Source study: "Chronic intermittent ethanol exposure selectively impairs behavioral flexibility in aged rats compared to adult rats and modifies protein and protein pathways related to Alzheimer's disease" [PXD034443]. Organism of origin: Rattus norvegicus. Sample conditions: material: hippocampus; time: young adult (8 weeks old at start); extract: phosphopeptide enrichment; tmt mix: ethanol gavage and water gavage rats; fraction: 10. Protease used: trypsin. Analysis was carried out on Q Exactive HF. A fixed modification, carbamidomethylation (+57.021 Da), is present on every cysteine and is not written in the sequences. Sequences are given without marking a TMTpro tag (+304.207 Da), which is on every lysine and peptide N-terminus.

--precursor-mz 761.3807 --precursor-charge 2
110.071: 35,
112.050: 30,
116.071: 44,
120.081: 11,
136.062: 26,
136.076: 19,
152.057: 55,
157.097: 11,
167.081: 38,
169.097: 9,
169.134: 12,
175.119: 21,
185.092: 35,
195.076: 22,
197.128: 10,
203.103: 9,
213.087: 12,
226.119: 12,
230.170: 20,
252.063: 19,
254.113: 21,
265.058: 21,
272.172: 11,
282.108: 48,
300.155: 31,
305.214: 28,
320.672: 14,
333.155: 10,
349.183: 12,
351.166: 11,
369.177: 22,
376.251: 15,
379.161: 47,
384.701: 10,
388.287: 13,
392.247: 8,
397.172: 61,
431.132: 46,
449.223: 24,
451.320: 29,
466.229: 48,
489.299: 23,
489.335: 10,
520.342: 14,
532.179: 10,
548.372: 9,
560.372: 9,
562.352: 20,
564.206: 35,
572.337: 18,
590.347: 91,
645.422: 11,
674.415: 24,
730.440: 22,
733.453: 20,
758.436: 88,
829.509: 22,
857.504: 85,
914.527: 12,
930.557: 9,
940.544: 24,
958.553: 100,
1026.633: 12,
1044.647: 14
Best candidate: PSTPAVTPS(ph)PSP
Est. probability: 65%
Not ruled out: PSTPAVTPSPS(ph)P [30%]
From protein: Copine-6 (Cpne6, A6KH05); Organism: Rattus norvegicus; Observed mass: 1520.747 Da
Matched peaks (best match):
m/z 958.553: b7+
m/z 590.347: b3+
m/z 758.436: b5+
m/z 857.504: b6+
m/z 466.229: y5-H3PO4+
m/z 116.071: y1+
m/z 564.206: y5+
m/z 185.092: y2-H2O+
m/z 300.155: y3+
m/z 305.214: intact tag
m/z 940.544: b7-H2O+
m/z 489.299: b2+
m/z 829.509: a6+
m/z 730.440: a5+
m/z 369.177: y4-H3PO4+
m/z 265.058: internal PS(ph)
m/z 562.352: a3+
m/z 572.337: b3-H2O+
m/z 169.097: internal PA
m/z 930.557: a7+
m/z 203.103: y2+